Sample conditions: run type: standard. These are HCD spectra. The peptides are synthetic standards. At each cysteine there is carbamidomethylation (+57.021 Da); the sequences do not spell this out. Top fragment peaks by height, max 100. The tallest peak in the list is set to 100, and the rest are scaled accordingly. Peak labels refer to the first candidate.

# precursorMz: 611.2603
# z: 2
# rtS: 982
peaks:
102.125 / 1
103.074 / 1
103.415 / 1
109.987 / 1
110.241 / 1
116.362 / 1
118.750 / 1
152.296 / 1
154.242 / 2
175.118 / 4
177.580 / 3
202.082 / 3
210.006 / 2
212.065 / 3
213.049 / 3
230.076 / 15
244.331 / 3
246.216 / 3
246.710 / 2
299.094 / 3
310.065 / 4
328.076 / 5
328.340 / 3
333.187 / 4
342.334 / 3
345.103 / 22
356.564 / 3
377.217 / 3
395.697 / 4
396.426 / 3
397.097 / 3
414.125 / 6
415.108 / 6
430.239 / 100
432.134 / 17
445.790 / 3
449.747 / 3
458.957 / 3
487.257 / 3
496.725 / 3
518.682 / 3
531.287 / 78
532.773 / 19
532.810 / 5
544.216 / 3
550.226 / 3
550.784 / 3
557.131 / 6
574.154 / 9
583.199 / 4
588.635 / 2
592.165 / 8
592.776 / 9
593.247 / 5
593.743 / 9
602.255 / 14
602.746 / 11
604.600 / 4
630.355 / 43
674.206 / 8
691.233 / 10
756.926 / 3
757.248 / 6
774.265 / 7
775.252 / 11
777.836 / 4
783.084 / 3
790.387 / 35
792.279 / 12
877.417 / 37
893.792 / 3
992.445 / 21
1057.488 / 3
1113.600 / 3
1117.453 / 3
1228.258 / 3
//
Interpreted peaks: 175.118 is y1 +R | 333.187 is y3 +GT | 430.239 is y4 +P | 531.287 is y5 +T | 630.355 is y6 +V | 790.387 is y7 +C | 395.697 is y7++ | 877.417 is y8 +S | 992.445 is y9 +D | 496.725 is y9++ | 230.076 is b2 +DN | 345.103 is b3 +D | 432.134 is b4 +S | 592.165 is b5 +C | 691.233 is b6 +V | 792.279 is b7 +T | 212.065 is b2-H2O | 213.049 is b2-NH3 | 328.076 is b3-NH3 | 414.125 is b4-H2O | 415.108 is b4-NH3 | 574.154 is b5-H2O | 674.206 is b6-NH3 | 774.265 is b7-H2O | 775.252 is b7-NH3 | 202.082 is a2 | 602.255 is precursor-H2O++ | 602.746 is precursor-NH3++
Ranked matches:
1. DNDSCVTPGTR | very strong, 99%
PTMs: only the fixed ones; Formula: C46H76N16O21S; Monoisotopic mass: 1220.5092 Da; Bond coverage: 8 of 10; Precursor neutral mass: 1220.506 Da; Order taken from the database: D1-N2, G9-T10